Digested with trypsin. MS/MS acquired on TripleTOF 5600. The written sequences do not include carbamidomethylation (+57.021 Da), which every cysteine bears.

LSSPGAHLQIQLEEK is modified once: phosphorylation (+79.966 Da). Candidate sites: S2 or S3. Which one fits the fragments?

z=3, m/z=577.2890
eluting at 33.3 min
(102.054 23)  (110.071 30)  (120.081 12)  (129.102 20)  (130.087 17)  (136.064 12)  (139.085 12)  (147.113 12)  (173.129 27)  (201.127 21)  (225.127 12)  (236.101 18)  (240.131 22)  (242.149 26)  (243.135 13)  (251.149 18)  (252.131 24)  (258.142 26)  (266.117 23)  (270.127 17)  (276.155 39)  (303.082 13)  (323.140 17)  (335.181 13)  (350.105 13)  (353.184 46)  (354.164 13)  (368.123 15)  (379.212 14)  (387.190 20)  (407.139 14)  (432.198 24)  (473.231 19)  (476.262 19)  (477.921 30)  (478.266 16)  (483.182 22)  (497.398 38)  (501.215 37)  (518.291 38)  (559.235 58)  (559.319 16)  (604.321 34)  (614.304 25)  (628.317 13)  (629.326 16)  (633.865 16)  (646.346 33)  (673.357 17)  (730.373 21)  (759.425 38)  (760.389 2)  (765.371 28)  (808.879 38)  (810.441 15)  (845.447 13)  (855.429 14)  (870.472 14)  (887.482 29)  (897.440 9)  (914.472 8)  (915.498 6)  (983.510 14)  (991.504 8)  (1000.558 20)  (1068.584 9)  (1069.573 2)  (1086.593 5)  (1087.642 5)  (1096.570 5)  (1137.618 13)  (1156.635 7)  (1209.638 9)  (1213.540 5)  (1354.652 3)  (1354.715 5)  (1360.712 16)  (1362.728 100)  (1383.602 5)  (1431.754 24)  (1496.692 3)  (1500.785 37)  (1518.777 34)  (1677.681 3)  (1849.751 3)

S3 is the site: LSS[Phospho]PGAHLQIQLEEK. Putting the modification on S3 matches b2 at 201.127 and y13++ at 765.371; putting it on S2 does not.

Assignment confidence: 0.99
What each peak is:
y12 1362.728
y2 276.155
y4 518.291
y6 759.425
y14++ 808.879
y14-H3PO4 1518.777
PGAHLQ internal 604.321
y5 646.346
imm. H 110.071
y7 887.482
y13++ 765.371
a2 173.129
LQ internal 242.149
y2-H2O 258.142
y13-H3PO4 1431.754
imm. E 102.054
b2 201.127
y1-H2O 129.102
y3-H2O 387.190
y8 1000.558
PGAHL internal 476.262
HL internal 251.149
y1-NH3 130.087
y12-NH3++ 673.357
y5-NH3 629.326
b3 368.123
y7-NH3 870.472
LE internal 243.135
b3-H2O 350.105
y9 1137.618
y1 147.113